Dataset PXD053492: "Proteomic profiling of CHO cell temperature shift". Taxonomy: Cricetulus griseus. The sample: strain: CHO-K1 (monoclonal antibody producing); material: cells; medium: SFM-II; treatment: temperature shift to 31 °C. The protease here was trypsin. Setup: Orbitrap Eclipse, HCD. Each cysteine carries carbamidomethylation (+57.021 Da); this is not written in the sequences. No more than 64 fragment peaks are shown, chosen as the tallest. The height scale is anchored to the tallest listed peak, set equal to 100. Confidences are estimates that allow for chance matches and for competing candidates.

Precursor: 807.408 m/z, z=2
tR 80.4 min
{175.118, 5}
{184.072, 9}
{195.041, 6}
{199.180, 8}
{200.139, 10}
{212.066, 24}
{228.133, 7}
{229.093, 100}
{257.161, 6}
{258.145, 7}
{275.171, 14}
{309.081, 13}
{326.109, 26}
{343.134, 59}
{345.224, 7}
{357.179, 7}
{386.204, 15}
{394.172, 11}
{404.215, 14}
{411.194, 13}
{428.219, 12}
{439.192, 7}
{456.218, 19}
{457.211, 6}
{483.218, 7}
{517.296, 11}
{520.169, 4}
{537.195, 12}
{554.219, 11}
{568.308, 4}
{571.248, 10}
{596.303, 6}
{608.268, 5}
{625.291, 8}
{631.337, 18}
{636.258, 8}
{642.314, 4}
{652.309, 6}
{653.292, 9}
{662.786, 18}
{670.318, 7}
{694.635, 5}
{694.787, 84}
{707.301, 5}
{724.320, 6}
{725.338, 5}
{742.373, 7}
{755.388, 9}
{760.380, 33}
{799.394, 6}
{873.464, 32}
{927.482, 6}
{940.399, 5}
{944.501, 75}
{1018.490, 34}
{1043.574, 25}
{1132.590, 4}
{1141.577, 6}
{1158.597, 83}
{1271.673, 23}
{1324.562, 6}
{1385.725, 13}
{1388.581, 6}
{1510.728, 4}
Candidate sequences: {"NNNIDVAIENIEQK": 0.99}
Formula: C67H112N20O26
Calculated mass: 1612.8057 Da
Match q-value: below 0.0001
Protein's organism: Cricetulus griseus
Precursor neutral mass: 1612.801 Da
Residues the ladder does not order: Q13-K14
Marked peaks: 200.139 int. NI-CO, 212.066 b2-NH3, 228.133 int. NI, 229.093 b2, 257.161 y2-H2O, 258.145 y2-NH3, 275.171 y2, 326.109 b3-NH3, 343.134 b3, 357.179 int. IEN, 386.204 y3-H2O, 404.215 y3, 439.192 b4-NH3, 456.218 b4, 517.296 y4, 554.219 b5-NH3, 571.248 b5, 631.337 y5, 642.314 a6, 652.309 b6-H2O, 653.292 b6-NH3, 670.318 b6, 724.320 b7-NH3, 742.373 y6-H2O, 760.380 y6, 873.464 y7, 927.482 y8-NH3, 944.501 y8, 1043.574 y9, 1141.577 y10-NH3, 1158.597 y10, 1271.673 y11, 1385.725 y12